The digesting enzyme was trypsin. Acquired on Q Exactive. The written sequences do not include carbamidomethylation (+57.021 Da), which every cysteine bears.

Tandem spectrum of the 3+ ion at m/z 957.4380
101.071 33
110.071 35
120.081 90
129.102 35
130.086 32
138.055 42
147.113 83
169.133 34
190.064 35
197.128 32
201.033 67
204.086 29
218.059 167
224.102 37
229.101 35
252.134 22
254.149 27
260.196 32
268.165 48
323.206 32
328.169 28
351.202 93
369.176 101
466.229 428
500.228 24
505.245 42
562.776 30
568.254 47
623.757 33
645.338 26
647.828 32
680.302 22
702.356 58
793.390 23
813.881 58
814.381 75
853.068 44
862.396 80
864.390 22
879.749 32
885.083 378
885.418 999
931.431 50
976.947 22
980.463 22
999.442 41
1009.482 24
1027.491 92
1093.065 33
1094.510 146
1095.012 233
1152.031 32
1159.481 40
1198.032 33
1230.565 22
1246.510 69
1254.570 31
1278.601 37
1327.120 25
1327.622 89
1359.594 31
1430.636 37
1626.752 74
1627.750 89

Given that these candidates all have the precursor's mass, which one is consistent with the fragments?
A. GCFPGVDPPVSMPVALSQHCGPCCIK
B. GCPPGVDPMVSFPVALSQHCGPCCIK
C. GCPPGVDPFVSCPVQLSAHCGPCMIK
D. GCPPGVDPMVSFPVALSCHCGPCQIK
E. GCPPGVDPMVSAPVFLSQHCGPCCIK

The answer is D.

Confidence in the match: 0.99
Peak annotations: {"y24+++ isotope": 885.418, "internal PPGVD": 466.229, "y24+++": 885.083, "y19++ isotope": 1095.012, "b2": 218.059, "y19++": 1094.510, "internal PGVD": 369.176, "internal PPGV": 351.202, "immonium F": 120.081, "y14 isotope": 1627.750, "y1": 147.113, "y7": 862.396, "y14++ isotope": 814.381, "y14": 1626.752, "y10": 1246.510, "y14++": 813.881, "y6": 702.356, "internal PVA": 268.165, "b6": 568.254, "y8": 999.442, "y9": 1159.481, "y23++": 1278.601, "y12": 1430.636, "immonium H": 110.071, "y1-H2O": 129.102, "a2": 190.064, "immonium Q": 101.071, "y10++": 623.757, "y20++": 1152.031, "y2": 260.196, "y1-NH3": 130.086, "y11": 1359.594, "internal PMV": 328.169, "internal PGV": 254.149, "y5": 645.338, "y24++": 1327.120, "y8++": 500.228, "internal PPG": 252.134, "y17++": 980.463, "y11++": 680.302}